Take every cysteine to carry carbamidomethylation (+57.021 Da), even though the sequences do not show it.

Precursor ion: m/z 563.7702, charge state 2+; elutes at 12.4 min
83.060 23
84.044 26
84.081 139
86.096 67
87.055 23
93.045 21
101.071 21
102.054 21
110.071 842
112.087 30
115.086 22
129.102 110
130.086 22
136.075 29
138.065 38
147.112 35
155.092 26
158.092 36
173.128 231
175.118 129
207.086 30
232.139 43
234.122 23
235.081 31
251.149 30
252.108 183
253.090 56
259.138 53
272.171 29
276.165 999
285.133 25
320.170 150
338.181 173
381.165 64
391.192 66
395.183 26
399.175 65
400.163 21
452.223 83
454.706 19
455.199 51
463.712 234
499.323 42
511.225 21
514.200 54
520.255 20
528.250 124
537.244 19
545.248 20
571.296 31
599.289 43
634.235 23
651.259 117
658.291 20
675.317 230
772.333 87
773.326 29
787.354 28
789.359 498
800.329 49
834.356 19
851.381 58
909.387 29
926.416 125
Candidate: SLHNFHDTR
How sure: 0.99
Modified residues: none
Formula: C48H71N17O15
Theoretical neutral mass: 1125.5316 Da
Error: -5.1 ppm
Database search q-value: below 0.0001
Protein: Septin (MEDL_22122, A0A8S3RF37)
Location: 138-146
Peak annotations: y1 +R = 175.118; y2 +T = 276.165; y3 +D = 391.192; y4 +H = 528.250; y5 +F = 675.317; y6 +N = 789.359; y6^2 = 395.183; y7 +H = 926.416; y7^2 = 463.712; y8^2 +L = 520.255; b3 +SLH = 338.181; b4 +N = 452.223; b5 +F = 599.289; b7 +HD = 851.381; y1-NH3 = 158.092; y2-NH3 = 259.138; y4-NH3 = 511.225; y5-NH3 = 658.291; y6-NH3 = 772.333; y7-NH3 = 909.387; y7-H2O^2 = 454.706; y7-NH3^2 = 455.199; b3-H2O = 320.170; b7-NH3 = 834.356; a2 = 173.128; a5 = 571.296; int(LH) = 251.149; int(HN) = 252.108; int(HD) = 253.090; int(FH) = 285.133; int(HNF) = 399.175; int(NFHD) = 514.200; imm. L/I = 86.096; imm. N = 87.055; imm. H = 110.071; imm. R-NH3 = 112.087

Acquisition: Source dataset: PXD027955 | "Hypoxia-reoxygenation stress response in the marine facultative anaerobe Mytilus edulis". This one is from Mytilus edulis. Proteolysis was carried out with trypsin. Tandem mass spectra were obtained on Q Exactive.